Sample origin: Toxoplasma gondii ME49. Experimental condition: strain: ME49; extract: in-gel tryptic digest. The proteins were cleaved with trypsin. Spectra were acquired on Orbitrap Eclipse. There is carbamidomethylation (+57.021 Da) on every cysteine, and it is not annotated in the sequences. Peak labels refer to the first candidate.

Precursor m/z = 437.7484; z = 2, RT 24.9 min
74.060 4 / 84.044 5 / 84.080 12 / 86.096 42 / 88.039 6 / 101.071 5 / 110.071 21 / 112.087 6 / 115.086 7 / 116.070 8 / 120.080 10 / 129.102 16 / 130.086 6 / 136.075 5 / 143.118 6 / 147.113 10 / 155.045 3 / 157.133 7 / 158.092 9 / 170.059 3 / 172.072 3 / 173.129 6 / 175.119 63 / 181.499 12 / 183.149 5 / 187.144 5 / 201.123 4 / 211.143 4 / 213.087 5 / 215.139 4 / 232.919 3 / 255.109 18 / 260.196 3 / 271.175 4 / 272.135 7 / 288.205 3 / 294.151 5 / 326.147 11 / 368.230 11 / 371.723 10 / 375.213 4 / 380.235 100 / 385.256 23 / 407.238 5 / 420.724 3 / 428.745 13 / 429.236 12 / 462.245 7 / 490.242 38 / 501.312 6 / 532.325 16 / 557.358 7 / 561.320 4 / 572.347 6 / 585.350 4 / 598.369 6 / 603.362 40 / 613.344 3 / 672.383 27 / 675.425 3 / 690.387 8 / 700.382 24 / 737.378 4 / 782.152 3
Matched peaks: 175.119 y1, 288.205 y2, 385.256 y3, 532.325 y4, 603.362 y5, 380.235 y6^2+, 272.135 b2, 490.242 b4, 294.151 b5^2+, 700.382 b6, 158.092 y1-NH3, 271.175 y2-NH3, 368.230 y3-NH3, 371.723 y6-NH3^2+, 255.109 b2-NH3, 326.147 b3-NH3, 88.039 a1, 462.245 a4, 672.383 a6, 428.745 precursor-H2O^2+, 429.236 precursor-NH3^2+, 183.149 internal PL-CO, 211.143 internal PL, 375.213 internal RAF, 86.096 immonium L/I, 112.087 immonium R-NH3, 120.080 immonium F
Possible peptides: {"DRAFPLR": 0.99}
PTMs: none | Share of listed intensity explained: 69% | Cleavages seen: 6 of 6 | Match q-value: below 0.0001 | Species: Toxoplasma gondii | Precursor neutral mass: 873.482 Da